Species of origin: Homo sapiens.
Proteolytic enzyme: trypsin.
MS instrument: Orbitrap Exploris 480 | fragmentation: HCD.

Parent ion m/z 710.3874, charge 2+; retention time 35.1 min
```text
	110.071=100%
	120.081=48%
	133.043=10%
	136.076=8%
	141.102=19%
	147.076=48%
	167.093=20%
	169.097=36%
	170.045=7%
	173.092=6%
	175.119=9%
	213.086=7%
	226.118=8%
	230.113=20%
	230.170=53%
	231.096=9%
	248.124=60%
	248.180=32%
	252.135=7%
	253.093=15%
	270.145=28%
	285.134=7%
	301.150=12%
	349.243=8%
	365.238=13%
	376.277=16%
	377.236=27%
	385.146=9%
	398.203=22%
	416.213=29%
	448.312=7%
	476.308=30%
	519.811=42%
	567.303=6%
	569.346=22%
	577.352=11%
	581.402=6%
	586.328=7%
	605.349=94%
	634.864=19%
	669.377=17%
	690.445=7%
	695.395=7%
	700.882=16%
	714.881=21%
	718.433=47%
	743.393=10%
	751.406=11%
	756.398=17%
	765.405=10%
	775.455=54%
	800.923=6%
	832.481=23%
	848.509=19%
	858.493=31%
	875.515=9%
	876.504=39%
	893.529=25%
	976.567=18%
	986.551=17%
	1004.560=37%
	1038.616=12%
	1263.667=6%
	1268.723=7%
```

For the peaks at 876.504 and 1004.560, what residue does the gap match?
A residue mass of 128.059, that of glutamine (Q), matches the observed gap of 128.056.

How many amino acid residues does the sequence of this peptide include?
Length: 11 residues.

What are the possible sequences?
(tmt)-FVELGTQPATQ [99%]

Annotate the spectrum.
120.081: immonium F, 141.102: int. PA-CO, 147.076: y(1), 169.097: int. PA, 173.092: int. AT, 226.118: int. QP, 230.113: y(2)-H2O, 230.170: tag ion, 231.096: y(2)-NH3, 248.124: y(2), 252.135: int. PAT-H2O, 270.145: int. PAT, 301.150: y(3)-H2O, 349.243: a(1), 377.236: b(1), 398.203: y(4)-H2O, 416.213: y(4), 448.312: a(2), 476.308: b(2), 577.352: a(3), 605.349: b(3), 718.433: b(4), 775.455: b(5), 848.509: a(6), 858.493: b(6)-H2O, 876.504: b(6), 976.567: a(7), 986.551: b(7)-H2O, 1004.560: b(7)

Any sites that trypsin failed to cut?
No.

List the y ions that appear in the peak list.
y1, y2 and y4.